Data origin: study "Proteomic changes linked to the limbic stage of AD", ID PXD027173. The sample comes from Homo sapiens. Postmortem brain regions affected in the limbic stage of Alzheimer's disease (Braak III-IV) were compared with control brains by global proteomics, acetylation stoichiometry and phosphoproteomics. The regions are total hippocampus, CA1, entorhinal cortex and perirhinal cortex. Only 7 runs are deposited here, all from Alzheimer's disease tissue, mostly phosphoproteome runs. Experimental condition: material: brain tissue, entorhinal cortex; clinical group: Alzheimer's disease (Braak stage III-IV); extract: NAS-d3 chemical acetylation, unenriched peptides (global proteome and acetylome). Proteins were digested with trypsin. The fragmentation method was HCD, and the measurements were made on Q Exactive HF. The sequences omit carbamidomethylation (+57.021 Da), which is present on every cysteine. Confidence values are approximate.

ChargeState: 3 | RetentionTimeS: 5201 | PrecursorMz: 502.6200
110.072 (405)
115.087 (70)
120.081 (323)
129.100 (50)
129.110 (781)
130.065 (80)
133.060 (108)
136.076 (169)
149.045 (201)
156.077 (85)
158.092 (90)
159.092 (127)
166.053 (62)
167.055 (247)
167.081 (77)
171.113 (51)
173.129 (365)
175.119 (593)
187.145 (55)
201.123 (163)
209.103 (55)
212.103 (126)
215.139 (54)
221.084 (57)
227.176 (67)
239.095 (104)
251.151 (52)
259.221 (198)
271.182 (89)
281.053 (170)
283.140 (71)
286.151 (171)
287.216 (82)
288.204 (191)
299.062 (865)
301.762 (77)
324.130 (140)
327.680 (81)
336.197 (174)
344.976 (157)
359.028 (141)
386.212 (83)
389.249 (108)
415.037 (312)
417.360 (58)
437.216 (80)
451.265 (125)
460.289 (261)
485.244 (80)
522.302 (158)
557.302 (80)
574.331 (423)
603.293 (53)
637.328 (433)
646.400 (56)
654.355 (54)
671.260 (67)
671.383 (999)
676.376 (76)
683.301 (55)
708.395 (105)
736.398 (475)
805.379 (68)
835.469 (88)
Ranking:
  SLLHADVVPNATIR [99%]
Modified residues: none; Theoretical neutral mass: 1504.8362 Da; Precursor mass error: +1.3 ppm; Matched intensity: 52%; Bond coverage: 11 of 13; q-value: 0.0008; Precursor neutral mass: 1504.838 Da; Peptide ends: one end was not made by the enzyme; Order not fixed by the main ion series: S1-L2, L3-H4
Explained peaks: 671.383 y6 | 175.119 y1 | 736.398 b7 | 637.328 b6 | 574.331 y5 | 110.072 H immonium | 173.129 a2 | 460.289 y4 | 288.204 y2 | 336.197 y6²⁺ | 201.123 b2 | 522.302 b5 | 324.130 internal HAD | 212.103 internal PN | 451.265 b4 | 389.249 y3 | 158.092 y1-NH3 | 835.469 b8 | 327.680 y6-NH3²⁺ | 437.216 internal LHAD | 557.302 y5-NH3 | 283.140 internal PNA | 227.176 internal LL | 187.145 internal TI-CO | 209.103 internal HA | 215.139 internal TI | 654.355 y6-NH3 | 251.151 internal LH